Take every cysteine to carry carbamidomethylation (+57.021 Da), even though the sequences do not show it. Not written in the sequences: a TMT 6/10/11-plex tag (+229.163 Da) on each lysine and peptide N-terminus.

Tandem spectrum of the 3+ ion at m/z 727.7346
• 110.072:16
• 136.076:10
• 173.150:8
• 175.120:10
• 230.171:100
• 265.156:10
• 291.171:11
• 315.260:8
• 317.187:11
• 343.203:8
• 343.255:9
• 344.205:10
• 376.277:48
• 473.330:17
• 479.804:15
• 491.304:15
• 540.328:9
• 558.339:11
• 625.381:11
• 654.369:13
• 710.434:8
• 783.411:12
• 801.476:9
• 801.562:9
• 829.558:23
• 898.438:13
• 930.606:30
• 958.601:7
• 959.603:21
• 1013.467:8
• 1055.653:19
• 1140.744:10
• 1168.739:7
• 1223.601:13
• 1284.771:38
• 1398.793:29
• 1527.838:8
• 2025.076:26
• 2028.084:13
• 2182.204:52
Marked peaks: 376.277 is y1, 491.304 is y2, 654.369 is y3, 783.411 is y4, 898.438 is y5, 1013.467 is y6, 1223.601 is y8, 343.255 is b1, 829.558 is b3, 958.601 is b4, 479.804 is b4++, 1055.653 is b5, 1168.739 is b6, 1398.793 is b8, 1527.838 is b9, 315.260 is a1, 801.562 is a3, 930.606 is a4, 1140.744 is a6, 136.076 is Imm-Y, 230.171 is intact tag
Best match: IKEEPLDDEYDK (0.99)
Mods: only the fixed ones
Chemical formula: C89[13C]12H160N17[15N]3O32
Calculated mass: 2180.1821 Da
Error: -0.1 ppm
Share of listed intensity explained: 58%
Backbone bonds with an ion: 10 of 11
Species: Homo sapiens
Neutral mass: 2180.182 Da
Order not fixed by the main ion series: K2-E3

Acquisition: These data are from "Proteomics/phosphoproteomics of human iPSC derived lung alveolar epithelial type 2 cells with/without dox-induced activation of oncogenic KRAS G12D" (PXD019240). Organism: Homo sapiens. The sample: strain: iPSC line with NKX2-1 GFP and SFTPC tdTomato reporters; material: iPSC-derived alveolar epithelial type 2 cells; genotype: doxycycline-inducible KRAS G12D in AAVS1; extract: whole proteome; tmt mix: doxycycline vs vehicle. The digestion used trypsin. Acquisition was done on Q Exactive HF-X. Fragment peaks have been charge-reduced to 1+ wherever their charge could be determined.